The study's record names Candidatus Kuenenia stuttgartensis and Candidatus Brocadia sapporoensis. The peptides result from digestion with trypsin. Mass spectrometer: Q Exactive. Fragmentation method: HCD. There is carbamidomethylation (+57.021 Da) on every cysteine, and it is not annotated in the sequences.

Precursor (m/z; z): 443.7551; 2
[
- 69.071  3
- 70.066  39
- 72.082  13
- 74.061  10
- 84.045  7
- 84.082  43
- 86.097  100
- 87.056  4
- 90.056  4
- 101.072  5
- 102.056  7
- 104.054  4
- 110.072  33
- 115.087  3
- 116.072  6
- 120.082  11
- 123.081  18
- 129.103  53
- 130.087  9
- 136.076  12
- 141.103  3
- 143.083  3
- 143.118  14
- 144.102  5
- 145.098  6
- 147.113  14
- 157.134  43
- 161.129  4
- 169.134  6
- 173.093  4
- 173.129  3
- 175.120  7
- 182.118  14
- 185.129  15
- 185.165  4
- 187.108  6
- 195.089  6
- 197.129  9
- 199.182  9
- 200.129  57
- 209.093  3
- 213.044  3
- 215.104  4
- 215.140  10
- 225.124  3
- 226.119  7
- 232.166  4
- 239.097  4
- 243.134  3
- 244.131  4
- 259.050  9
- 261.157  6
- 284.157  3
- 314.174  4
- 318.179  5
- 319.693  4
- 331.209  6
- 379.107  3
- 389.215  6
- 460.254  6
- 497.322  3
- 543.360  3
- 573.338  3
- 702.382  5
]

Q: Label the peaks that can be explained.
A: y1 +K (147.113), y2 +N (261.157), y3 +G (318.179), y4 +A (389.215), y5 +A (460.254), y6 +L (573.338), y7 +E (702.382), b2 +AI (185.129), b3 +E (314.174), y1-H2O (129.103), y1-NH3 (130.087), y2-NH3 (244.131), a2 (157.134), Imm-E-H2O (84.045), Imm-K-NH3 (84.082), Imm-L/I (86.097), Imm-N (87.056), Imm-E (102.056)

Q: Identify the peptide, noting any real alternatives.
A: {"AIELAAGNK": "confident"}

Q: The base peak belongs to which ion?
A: What appears at m/z 86.097 is Imm-L/I, namely the immonium ion of leucine or isoleucine.